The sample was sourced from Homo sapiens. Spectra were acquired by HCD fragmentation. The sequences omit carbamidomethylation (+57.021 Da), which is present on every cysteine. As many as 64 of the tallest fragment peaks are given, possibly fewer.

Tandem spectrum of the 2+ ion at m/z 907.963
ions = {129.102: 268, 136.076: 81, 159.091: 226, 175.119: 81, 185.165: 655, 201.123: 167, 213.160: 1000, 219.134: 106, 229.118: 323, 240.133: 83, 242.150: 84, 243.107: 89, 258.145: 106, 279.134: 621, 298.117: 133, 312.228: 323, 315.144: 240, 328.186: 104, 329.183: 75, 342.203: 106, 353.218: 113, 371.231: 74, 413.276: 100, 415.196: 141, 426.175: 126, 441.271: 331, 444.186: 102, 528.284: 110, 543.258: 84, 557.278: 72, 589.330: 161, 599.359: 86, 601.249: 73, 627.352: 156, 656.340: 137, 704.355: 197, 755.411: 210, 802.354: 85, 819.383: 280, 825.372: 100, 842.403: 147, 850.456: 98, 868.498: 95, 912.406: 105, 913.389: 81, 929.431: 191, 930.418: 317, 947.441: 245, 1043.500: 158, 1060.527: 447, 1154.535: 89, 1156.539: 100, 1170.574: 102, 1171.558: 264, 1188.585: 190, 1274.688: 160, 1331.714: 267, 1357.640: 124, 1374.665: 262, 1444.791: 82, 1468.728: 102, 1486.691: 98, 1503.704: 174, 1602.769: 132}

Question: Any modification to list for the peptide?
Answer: Nope.

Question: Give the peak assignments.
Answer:
ion	m/z
b2	213.160
a2	185.165
y9	1060.527
b4	441.271
int(VE)	229.118
b3	312.228
y8-NH3	930.418
y7	819.383
y10-NH3	1171.558
y11	1374.665
y8	947.441
int(WQ)	315.144
immonium W	159.091
b6	755.411
y6	704.355
y8-H2O	929.431
y10	1188.585
y12	1503.704
y2-H2O	201.123
y5	589.330
y9-NH3	1043.500
b5	627.352
int(VEW)	415.196
y13	1602.769
int(EWQ-H2O)	426.175
y11-NH3	1357.640
y2	219.134
int(VVE)	328.186
int(EWQ)	444.186
y10-H2O	1170.574
a4	413.276
y12-NH3	1486.691
b7	868.498
int(NQ)	243.107
a5	599.359
y7-NH3	802.354
int(QL)	242.150
int(VEWQ)	543.258
y3-H2O	329.183

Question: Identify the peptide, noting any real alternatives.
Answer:
1. LVVEWQLQDDKNQSL (0.99)

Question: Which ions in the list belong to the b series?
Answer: b2, b3, b4, b5, b6 and b7.

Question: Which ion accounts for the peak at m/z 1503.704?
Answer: m/z 1503.704 = y12; the last 12 residues (EWQLQDDKNQSL), charge 1+.

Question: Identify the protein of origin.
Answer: NPC intracellular cholesterol transporter 2 (NPC2, P61916), residues 124 to 138.

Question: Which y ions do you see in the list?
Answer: y2, y5, y6, y7, y8, y9, y10, y11, y12 and y13.